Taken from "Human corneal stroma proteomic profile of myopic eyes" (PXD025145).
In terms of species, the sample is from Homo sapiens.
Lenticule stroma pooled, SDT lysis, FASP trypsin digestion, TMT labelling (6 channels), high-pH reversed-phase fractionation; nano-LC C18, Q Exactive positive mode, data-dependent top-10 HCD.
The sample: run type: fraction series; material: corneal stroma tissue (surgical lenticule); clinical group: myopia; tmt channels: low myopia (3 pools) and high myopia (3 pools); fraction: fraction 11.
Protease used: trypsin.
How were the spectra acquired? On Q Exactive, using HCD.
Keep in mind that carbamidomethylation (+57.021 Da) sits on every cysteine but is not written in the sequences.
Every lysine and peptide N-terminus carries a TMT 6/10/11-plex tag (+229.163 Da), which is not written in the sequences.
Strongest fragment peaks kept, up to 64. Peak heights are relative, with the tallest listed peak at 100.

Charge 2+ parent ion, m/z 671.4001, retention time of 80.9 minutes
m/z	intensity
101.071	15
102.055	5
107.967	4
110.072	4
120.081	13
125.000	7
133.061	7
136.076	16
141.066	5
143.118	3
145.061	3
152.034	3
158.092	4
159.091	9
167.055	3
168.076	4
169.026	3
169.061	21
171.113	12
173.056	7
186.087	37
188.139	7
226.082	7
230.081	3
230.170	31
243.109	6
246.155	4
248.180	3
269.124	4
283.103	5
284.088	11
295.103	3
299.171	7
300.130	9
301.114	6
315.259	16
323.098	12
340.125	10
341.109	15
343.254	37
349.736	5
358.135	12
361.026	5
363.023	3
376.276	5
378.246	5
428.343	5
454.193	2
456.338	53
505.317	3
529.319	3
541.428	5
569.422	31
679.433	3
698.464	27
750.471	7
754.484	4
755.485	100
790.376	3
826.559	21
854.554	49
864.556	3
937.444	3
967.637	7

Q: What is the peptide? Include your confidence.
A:
1. ILIEGVLGQGN 99%

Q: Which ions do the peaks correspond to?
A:
imm Q: 101.071
imm E: 102.055
y1: 133.061
LG-CO internal: 143.118
GQ-CO internal: 158.092
LG internal: 171.113
y2-NH3: 173.056
GQ internal: 186.087
cleaved tag: 230.170
GQG internal: 243.109
LGQ internal: 299.171
y3-H2O: 300.130
y3-NH3: 301.114
a1: 315.259
b1: 343.254
y4-NH3: 358.135
a2: 428.343
b2: 456.338
a3: 541.428
b3: 569.422
b4: 698.464
b5: 755.485
a6: 826.559
b6: 854.554
b7: 967.637

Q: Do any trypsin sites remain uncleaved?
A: None.

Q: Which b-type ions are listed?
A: b1, b2, b3, b4, b5, b6 and b7.

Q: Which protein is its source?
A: MAM domain-containing protein 2 (MAMDC2, Q7Z304), residues 141 to 151.